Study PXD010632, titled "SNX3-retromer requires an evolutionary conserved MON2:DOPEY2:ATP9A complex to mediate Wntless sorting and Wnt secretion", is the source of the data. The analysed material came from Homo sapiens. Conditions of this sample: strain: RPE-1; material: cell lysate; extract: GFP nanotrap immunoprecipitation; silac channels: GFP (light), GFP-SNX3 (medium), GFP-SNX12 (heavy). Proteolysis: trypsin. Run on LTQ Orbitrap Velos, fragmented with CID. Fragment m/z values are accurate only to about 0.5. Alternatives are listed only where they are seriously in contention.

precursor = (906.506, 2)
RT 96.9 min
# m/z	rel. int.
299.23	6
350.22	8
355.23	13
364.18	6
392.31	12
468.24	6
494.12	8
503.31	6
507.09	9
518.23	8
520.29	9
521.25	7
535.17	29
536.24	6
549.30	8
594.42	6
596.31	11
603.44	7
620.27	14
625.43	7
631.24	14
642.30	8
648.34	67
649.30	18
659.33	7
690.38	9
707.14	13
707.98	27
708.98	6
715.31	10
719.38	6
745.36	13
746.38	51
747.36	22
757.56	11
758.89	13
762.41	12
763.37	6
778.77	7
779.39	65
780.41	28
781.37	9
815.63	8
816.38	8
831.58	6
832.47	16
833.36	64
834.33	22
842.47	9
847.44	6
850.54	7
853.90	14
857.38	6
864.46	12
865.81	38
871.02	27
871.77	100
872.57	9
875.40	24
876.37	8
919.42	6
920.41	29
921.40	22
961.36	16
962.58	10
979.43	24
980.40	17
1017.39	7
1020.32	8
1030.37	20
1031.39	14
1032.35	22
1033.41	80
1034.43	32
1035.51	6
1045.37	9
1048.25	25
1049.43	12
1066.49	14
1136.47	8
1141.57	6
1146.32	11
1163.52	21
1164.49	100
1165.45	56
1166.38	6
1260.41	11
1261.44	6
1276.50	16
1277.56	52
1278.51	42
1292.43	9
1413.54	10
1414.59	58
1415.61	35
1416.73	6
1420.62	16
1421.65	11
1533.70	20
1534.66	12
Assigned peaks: y3 at 392.31, y4 at 520.29, y5 at 649.30, y6 at 746.38, y7 at 833.36, y8 at 920.41, y9 at 1033.41, y10 at 1164.49, y11 at 1277.56, y12 at 1414.59, y12(2+) at 707.98, y13(2+) at 757.56, y15(2+) at 871.02, b5 at 535.17, b6 at 648.34, b7 at 779.39, b9 at 979.43, b10 at 1066.49, b11 at 1163.52, b12 at 1292.43, b13 at 1420.62, b14 at 1533.70, y4-17 at 503.31, y7-17 at 816.38, b5-17 at 518.23, b8-17 at 875.40, b9-18 at 961.36, a6 at 620.27, b6-17 or y5-18 at 631.24, b5 iso1 at 536.24, y6 iso1 at 747.36, b7 iso1 at 780.41, y7 iso1 at 834.33, b8-17 iso1 at 876.37, b9 iso1 at 980.40, y9 iso1 at 1034.43, y10 iso1 at 1165.45, y11 iso1 at 1278.51, y12 iso1 at 1415.61, b13 iso1 at 1421.65, b14 iso1 at 1534.66
Best candidate: ANIVHLMLSSPEQIQK(+4.03)
Assignment confidence: secure, 99%
Modifications: a SILAC label on K16
Molecular formula: C79H130[2H]4N22O24S
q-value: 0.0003
From protein: Exportin-2 (CSE1L, P55060)
Protein positions: 94-109
Taxon: Homo sapiens